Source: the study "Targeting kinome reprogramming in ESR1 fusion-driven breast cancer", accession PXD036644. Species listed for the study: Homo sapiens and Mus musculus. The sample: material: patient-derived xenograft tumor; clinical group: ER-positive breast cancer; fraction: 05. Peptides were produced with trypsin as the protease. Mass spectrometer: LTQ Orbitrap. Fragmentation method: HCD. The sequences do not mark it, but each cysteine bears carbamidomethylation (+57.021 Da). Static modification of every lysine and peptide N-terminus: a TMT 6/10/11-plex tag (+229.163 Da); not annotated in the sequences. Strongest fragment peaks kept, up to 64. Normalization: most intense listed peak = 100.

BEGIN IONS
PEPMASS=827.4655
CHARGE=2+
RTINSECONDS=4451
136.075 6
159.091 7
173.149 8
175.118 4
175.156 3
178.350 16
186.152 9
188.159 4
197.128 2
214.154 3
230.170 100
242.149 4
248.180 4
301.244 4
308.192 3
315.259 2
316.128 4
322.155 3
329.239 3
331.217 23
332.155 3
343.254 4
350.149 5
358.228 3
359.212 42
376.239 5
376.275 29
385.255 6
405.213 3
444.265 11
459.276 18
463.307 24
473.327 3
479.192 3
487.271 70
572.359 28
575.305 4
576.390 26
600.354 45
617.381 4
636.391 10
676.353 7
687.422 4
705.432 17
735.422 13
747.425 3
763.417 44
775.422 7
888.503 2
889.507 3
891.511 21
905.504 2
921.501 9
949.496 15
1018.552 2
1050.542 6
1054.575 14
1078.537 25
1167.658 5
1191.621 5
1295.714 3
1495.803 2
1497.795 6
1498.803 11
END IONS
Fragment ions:
* 136.08 = imm. Y
* 159.09 = imm. W
* 214.15 = QL-CO internal
* 230.17 = whole tag
* 242.15 = QL internal
* 316.13 = WE internal
* 322.16 = YW-CO internal
* 331.22 = a1
* 350.15 = YW internal
* 359.21 = b1
* 376.28 = y1
* 405.21 = QLY internal
* 459.28 = a2
* 463.31 = y2
* 479.19 = YWE internal
* 487.27 = b2
* 572.36 = a3
* 576.39 = y3
* 600.35 = b3
* 687.42 = y4-H2O
* 705.43 = y4
* 735.42 = a4
* 763.42 = b4
* 891.51 = y5
* 921.50 = a5
* 949.50 = b5
* 1050.54 = a6
* 1054.58 = y6
* 1078.54 = b6
* 1167.66 = y7
* 1191.62 = b7
* 1295.71 = y8
Proposed peptides:
- EQLYWELSK (99%)
Mods: only the fixed ones; Bond coverage: 8 of 8; Neutral mass: 1652.916 Da